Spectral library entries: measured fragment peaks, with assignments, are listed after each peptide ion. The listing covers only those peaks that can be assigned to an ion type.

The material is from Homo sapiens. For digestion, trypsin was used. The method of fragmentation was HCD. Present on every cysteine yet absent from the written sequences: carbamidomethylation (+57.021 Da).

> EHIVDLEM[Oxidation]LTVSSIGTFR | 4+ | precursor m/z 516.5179
120.081 ... 10 "imm. F"
141.066 ... 9 "GT-H2O internal"
158.093 ... 8 "y(1)-NH3"
159.076 ... 4 "GT internal"
173.129 ... 18 "TV-CO internal"
175.119 ... 28 "y(1)"
183.113 ... 3 "TV-H2O internal"
187.145 ... 3 "LT-CO internal"
197.129 ... 7 "LT-H2O internal"
201.124 ... 9 "TV internal"
215.139 ... 3 "LT internal"
233.133 ... 3 "M[Oxidation]L-CO internal"
249.099 ... 24 "b(2)-H2O"
259.075 ... 9 "EM[Oxidation]-H2O internal"
261.127 ... 7 "M[Oxidation]L internal"
267.109 ... 15 "b(2)"
277.086 ... 8 "EM[Oxidation] internal"
305.161 ... 6 "y(2)-NH3"
322.188 ... 15 "y(2)"
362.181 ... 16 "b(3)-H2O"
380.193 ... 20 "b(3)"
423.237 ... 10 "y(3)"
462.250 ... 24 "y(4)-H2O"
479.260 ... 7 "b(4)"
480.258 ... 100 "y(4)"
492.230 ... 6 "b(8)^2"
505.196 ... 3 "DLEM[Oxidation] internal"
575.332 ... 3 "y(5)-H2O"
576.276 ... 13 "b(5)-H2O"
590.289 ... 3 "b(10)-H2O^2"
593.342 ... 7 "y(5)"
594.284 ... 14 "b(5)"
680.374 ... 8 "y(6)"
707.372 ... 18 "b(6)"
749.395 ... 6 "y(7)-H2O"
767.405 ... 10 "y(7)"
836.412 ... 16 "b(7)"
965.441 ... 4 "b(8)-H2O"
983.454 ... 10 "b(8)"
Certainty: very strong

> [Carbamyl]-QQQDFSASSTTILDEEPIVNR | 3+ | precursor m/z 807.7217
172.072 ... 48 "b(1)"
175.119 ... 20 "y(1)"
187.144 ... 9 "TI-CO internal"
215.139 ... 7 "TI internal"
229.118 ... 8 "LD internal"
257.125 ... 10 "QQ internal"
283.103 ... 17 "b(2)-NH3"
289.161 ... 24 "y(2)"
299.687 ... 9 "y(5)^2"
300.130 ... 15 "b(2)"
388.228 ... 15 "y(3)"
411.163 ... 8 "b(3)-NH3"
526.188 ... 17 "b(4)-NH3"
543.213 ... 15 "b(4)"
598.367 ... 98 "y(5)"
673.257 ... 10 "b(5)-NH3"
690.282 ... 13 "b(5)"
727.409 ... 36 "y(6)"
856.451 ... 38 "y(7)"
953.462 ... 9 "y(8)-H2O"
971.480 ... 92 "y(8)"
1067.544 ... 7 "y(9)-NH3"
1084.562 ... 100 "y(9)"
1197.656 ... 17 "y(10)"
1298.693 ... 9 "y(11)"
Certainty: very strong